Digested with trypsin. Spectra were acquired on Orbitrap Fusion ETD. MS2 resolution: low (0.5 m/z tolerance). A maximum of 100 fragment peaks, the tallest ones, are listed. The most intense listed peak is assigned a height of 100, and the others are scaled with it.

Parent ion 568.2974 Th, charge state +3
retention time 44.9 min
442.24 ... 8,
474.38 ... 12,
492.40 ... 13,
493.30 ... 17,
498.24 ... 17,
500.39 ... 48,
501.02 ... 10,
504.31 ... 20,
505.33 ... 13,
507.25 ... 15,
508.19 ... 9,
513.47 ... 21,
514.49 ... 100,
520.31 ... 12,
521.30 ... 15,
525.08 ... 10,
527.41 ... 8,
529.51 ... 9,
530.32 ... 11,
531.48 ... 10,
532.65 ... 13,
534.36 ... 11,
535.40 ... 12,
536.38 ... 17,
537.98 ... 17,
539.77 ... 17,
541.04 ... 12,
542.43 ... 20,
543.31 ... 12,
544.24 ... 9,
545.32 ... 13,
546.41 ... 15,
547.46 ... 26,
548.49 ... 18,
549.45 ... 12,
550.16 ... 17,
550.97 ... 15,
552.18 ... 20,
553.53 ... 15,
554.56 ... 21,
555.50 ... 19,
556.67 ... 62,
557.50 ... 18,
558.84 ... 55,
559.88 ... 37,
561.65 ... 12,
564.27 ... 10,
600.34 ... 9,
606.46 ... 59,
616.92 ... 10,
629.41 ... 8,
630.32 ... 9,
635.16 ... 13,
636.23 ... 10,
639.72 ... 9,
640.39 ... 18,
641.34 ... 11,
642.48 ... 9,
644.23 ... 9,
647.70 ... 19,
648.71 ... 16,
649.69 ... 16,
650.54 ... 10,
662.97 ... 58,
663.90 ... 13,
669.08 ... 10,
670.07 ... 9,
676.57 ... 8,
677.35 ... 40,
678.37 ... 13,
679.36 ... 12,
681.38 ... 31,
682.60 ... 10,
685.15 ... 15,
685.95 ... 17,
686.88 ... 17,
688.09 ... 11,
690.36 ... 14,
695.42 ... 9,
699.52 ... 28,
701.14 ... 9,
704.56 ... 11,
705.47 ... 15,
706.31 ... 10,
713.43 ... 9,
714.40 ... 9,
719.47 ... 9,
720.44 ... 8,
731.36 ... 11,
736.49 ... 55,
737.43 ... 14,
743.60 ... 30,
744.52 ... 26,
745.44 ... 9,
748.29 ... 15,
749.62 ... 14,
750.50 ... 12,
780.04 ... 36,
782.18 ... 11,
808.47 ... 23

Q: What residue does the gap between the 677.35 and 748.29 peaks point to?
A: A difference of 70.94 is observed; it matches alanine (A), residue mass 71.04.

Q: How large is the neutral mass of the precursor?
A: 1701.870 Da = 3 × (m/z − 1.00728).

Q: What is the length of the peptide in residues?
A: 16 residues.

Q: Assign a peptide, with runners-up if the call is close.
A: SGSFLVQHVANLDTSK
Assignment confidence: 0.99

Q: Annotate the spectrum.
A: 556.67 = y10²⁺ | 606.46 = y11²⁺ | 662.97 = y12²⁺ | 677.35 = y6 | 678.37 = y6 M+1 | 719.47 = b7 | 736.49 = y13²⁺ | 748.29 = y7 | 780.04 = y14²⁺

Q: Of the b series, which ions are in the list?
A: b7.

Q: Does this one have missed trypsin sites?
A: No, none.